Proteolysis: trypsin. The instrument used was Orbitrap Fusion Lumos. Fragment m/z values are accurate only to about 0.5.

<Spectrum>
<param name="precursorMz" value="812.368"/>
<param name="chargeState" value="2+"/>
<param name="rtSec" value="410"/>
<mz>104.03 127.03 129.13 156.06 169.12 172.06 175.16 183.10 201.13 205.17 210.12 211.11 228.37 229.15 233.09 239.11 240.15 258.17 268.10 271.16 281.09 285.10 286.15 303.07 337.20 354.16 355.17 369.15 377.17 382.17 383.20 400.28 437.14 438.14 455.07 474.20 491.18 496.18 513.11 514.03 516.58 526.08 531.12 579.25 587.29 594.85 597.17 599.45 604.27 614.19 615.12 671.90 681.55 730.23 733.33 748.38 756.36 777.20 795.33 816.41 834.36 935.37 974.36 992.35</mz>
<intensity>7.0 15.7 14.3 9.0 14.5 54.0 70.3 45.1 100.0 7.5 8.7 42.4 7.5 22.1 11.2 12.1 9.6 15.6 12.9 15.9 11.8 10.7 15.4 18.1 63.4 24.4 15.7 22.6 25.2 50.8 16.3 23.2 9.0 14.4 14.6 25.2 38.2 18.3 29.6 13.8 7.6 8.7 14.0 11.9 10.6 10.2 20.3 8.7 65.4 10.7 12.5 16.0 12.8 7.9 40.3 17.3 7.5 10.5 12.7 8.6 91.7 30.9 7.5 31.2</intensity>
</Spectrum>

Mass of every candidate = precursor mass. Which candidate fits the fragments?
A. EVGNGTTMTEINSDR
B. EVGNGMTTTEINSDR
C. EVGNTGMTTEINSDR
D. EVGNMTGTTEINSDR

Answer: D
Series b and y, matched ions: 9 for A, 10 for B, 10 for C and 12 for D.

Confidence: 0.99
Assignments: 104.03: imm. M, 175.16: y1, 201.13: a2, 211.11: b2-H2O, 229.15: b2, 258.17: a3, 268.10: b3-H2O, 286.15: b3, 377.17: y3, 382.17: b4-H2O, 400.28: b4, 474.20: y4-NH3, 491.18: y4, 513.11: b5-H2O, 514.03: b5-H2O isotope, 531.12: b5, 587.29: y5-NH3, 604.27: y5, 614.19: b6-H2O, 615.12: b6-NH3, 733.33: y6, 816.41: y7-H2O, 834.36: y7, 935.37: y8, 974.36: y9-H2O, 992.35: y9